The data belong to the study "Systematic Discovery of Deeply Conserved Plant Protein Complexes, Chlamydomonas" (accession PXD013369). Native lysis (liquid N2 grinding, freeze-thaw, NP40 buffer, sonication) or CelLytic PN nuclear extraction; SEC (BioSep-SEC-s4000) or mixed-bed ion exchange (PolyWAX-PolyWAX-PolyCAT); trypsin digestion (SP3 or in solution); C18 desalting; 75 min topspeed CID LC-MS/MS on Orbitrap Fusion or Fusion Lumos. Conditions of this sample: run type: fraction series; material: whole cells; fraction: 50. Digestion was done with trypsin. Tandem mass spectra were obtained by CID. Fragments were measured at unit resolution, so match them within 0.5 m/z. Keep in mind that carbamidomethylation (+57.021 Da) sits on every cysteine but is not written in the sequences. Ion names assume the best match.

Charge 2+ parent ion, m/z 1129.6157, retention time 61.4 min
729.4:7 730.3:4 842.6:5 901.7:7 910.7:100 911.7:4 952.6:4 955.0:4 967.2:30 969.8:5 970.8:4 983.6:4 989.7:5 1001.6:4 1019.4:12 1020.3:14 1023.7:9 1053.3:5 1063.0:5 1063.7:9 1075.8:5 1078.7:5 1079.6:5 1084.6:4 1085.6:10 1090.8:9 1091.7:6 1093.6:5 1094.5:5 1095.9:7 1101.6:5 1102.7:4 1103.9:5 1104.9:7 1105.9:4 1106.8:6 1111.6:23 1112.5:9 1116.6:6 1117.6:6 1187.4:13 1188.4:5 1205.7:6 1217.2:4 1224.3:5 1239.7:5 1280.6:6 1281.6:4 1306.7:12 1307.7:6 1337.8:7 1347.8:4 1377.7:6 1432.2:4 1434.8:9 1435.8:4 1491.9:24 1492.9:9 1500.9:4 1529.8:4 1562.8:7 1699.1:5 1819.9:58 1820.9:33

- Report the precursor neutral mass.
  Result 2257.217 Da; calc: (m/z − 1.00728) × 2.

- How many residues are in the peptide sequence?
  Its length is 22 residues.

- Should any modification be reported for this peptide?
  Negative.

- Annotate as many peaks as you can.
  y18++ = 910.7, y18+ = 1819.9, y18+ M+1 = 1820.9, y19++ = 967.2, y15+ = 1491.9, y12+ = 1306.7, y10+ = 1090.8, y15+ M+1 = 1492.9, y20++ = 1023.7, y14+ = 1434.8, y16+ = 1562.8, y7+ = 729.4, y11+ = 1205.7, y13+ = 1377.7, y12+ M+1 = 1307.7, y10+ M+1 = 1091.7, y8+ = 842.6, y9+ = 989.7, b15+ = 1529.8, y14+ M+1 = 1435.8, b10+ = 952.6, y7+ M+1 = 730.3

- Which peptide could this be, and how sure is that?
  LVLLPCAGGATDTFIAEAILGR
Estimated probability: 99%

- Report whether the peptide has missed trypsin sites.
  None.